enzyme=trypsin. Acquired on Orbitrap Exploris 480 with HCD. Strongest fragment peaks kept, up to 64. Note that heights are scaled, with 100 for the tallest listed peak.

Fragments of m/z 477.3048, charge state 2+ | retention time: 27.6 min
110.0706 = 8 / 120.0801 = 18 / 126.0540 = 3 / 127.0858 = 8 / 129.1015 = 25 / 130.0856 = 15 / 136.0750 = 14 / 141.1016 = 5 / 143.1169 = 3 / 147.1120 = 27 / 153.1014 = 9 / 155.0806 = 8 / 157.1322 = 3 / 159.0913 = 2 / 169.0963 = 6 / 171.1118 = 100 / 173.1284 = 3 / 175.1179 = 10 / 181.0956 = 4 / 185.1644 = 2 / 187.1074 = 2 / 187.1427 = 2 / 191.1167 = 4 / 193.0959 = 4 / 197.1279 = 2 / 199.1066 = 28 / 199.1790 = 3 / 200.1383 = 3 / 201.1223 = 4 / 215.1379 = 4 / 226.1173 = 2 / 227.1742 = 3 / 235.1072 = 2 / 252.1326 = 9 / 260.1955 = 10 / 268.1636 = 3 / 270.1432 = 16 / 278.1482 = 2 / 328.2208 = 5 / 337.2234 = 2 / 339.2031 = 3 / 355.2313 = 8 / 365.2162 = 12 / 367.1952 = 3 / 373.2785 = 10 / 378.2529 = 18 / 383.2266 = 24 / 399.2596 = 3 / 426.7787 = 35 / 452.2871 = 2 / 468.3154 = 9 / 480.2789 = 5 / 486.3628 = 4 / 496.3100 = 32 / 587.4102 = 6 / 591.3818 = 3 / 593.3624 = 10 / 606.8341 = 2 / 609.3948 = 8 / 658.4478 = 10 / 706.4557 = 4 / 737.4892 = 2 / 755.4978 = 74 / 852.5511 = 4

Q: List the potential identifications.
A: {"TPPATILIK": "firm"}

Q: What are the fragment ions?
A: [(171.1118, "a2"), (755.4978, "y7"), (426.7787, "y8 2+"), (496.3100, "int(PATIL)"), (199.1066, "b2"), (147.1120, "y1"), (129.1015, "y1-H2O"), (383.2266, "int(PATI)"), (378.2529, "y7 2+"), (270.1432, "int(PAT)"), (130.0856, "y1-NH3"), (593.3624, "int(PPATIL)"), (373.2785, "y3"), (260.1955, "y2"), (658.4478, "y6"), (252.1326, "int(PAT-H2O)"), (609.3948, "int(PATILI)"), (169.0963, "int(PA)"), (587.4102, "y5"), (141.1016, "int(PA-CO)"), (328.2208, "int(TIL)"), (480.2789, "int(PPATI)"), (215.1379, "int(TI)"), (181.0956, "b2-H2O"), (852.5511, "y8"), (486.3628, "y4"), (199.1790, "int(IL-CO)"), (227.1742, "int(IL)"), (399.2596, "int(ATIL)"), (339.2031, "a4"), (268.1636, "a3"), (367.1952, "b4"), (197.1279, "int(TI-H2O)"), (278.1482, "b3-H2O"), (737.4892, "y7-H2O"), (187.1427, "int(TI-CO)")]